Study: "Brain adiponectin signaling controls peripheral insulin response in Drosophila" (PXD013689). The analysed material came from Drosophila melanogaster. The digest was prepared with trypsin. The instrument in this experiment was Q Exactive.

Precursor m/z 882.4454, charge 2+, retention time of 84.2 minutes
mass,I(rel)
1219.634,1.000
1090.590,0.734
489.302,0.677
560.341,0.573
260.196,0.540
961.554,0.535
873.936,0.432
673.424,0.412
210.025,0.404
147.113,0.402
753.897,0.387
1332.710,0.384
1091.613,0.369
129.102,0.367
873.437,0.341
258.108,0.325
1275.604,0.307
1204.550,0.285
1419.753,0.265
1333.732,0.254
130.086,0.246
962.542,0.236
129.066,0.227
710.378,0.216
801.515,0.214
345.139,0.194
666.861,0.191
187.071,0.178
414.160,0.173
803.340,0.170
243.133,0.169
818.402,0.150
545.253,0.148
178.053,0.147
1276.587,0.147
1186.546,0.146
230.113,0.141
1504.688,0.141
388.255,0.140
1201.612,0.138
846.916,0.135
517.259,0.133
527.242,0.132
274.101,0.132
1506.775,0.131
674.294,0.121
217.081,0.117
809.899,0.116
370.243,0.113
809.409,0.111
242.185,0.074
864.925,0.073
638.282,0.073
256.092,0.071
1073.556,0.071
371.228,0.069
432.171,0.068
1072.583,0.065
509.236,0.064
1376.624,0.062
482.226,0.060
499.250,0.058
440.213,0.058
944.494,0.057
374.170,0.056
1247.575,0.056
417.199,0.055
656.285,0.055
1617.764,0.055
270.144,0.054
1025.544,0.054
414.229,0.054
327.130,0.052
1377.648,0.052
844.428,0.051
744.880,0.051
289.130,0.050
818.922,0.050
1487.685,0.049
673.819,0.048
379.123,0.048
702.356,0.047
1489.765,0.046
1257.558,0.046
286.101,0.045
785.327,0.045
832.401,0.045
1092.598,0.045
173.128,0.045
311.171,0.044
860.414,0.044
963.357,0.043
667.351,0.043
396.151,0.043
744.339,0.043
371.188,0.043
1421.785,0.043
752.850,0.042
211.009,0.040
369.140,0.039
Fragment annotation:
147.113 y1 +K
260.196 y2 +L
388.255 y3 +Q
489.302 y4 +T
560.341 y5 +A
673.424 y6 +L
801.515 y7 +K
961.554 y8 +C(+57.02)
1090.590 y9 +E
1219.634 y10 +E
1332.710 y11 +L
666.861 y11(2+)
1419.753 y12 +S
710.378 y12(2+)
1506.775 y13 +S
753.897 y13(2+)
846.916 y15(2+) +GE
129.066 b2 +AG
258.108 b3 +E
345.139 b4 +S
432.171 b5 +S
545.253 b6 +L
674.294 b7 +E
803.340 b8 +E
1204.550 b11 +C(+57.02)KL
1376.624 b13 +AT
1504.688 b14 +Q
752.850 b14(2+)
1617.764 b15 +L
129.102 y1-H2O
130.086 y1-NH3
242.185 y2-H2O
370.243 y3-H2O
371.228 y3-NH3
1072.583 y9-H2O
1073.556 y9-NH3
1201.612 y10-H2O
1489.765 y13-NH3
744.880 y13-H2O(2+)
809.899 y14-NH3(2+)
327.130 b4-H2O
414.160 b5-H2O
527.242 b6-H2O
656.285 b7-H2O
785.327 b8-H2O
1186.546 b11-H2O
744.339 b14-NH3(2+)
230.113 a3
517.259 a6
873.437 precursor-H2O(2+)
873.936 precursor-NH3(2+)
187.071 internal-GE
217.081 internal-ES
243.133 internal-LE
256.092 internal-GES-H2O
274.101 internal-GES
289.130 internal-C(+57.02)K
417.199 internal-ESSL
Sequence: AGESSLEEC(+57.02)KLATQLK - 99%
Modifications: carbamidomethylation on C9
Precursor mass error: -0.5 ppm
Matched intensity: 77%
Source protein: Large ribosomal subunit protein eL13 (RpL13, P41126)
Residues: 135-150
Taxon: Drosophila melanogaster
Precursor neutral mass: 1762.876 Da
Residues whose order the peaks leave open: none